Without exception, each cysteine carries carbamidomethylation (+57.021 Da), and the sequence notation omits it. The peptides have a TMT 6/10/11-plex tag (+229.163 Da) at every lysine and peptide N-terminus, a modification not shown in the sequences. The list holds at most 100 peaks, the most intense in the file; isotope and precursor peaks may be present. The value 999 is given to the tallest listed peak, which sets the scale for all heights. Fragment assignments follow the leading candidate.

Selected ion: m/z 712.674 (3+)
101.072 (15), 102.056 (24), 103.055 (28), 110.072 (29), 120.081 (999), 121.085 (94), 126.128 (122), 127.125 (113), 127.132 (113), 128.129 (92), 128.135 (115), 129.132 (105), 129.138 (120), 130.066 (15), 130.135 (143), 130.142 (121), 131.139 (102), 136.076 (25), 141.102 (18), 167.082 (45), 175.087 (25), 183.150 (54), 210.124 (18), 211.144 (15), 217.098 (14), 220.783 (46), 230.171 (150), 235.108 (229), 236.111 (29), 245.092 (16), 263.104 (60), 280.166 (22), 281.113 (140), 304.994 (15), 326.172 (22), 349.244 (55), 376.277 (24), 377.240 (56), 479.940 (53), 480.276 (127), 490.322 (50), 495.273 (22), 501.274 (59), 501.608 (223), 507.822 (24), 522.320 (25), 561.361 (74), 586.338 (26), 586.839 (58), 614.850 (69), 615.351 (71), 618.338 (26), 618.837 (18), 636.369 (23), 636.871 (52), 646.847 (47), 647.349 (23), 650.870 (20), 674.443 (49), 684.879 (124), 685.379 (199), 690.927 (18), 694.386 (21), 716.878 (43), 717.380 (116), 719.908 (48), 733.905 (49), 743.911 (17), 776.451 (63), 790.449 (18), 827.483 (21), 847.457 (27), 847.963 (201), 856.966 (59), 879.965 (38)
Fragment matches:
m/z 281.113: y2 +FD
m/z 377.240: b1 +F
m/z 490.322: b2 +L
m/z 561.361: b3 +A
m/z 674.443: b4 +L
m/z 618.338: b8++
m/z 646.847: b9++ +G
m/z 263.104: y2-H2O
m/z 716.878: b11-H3PO4++
m/z 349.244: a1
m/z 326.172: int(PLD)
m/z 102.056: Imm-E
m/z 120.081: Imm-F
m/z 230.171: whole tag
m/z 126.128: reporter ion
m/z 127.125: reporter ion
m/z 127.132: reporter ion
m/z 128.129: reporter ion
m/z 128.135: reporter ion
m/z 129.132: reporter ion
m/z 129.138: reporter ion
m/z 130.135: reporter ion
m/z 130.142: reporter ion
m/z 131.139: reporter ion
m/z 121.085: Imm-F iso1
m/z 618.837: b8++ iso1
m/z 647.349: b9++ iso1
What it could be:
1) FLALM[Oxidation]REEGAS[Phospho]PLDFD	0.99
Modified residues: oxidation on M5 and phosphorylation on S11
Backbone bonds with an ion: 7 of 15
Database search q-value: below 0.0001
From protein: Vesicle-fusing ATPase (Nsf, P46460)
Protein positions: 729-744
Observed mass: 2135.000 Da
Order not shown by the fragments: M5-E8, A10-D14, F15-D16

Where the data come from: Origin (species): Mus musculus. Sample details: method: TMT labelled, phosphopeptide enrichment, LC-MS/MS. Digestion protease: trypsin. The data were collected using HCD fragmentation.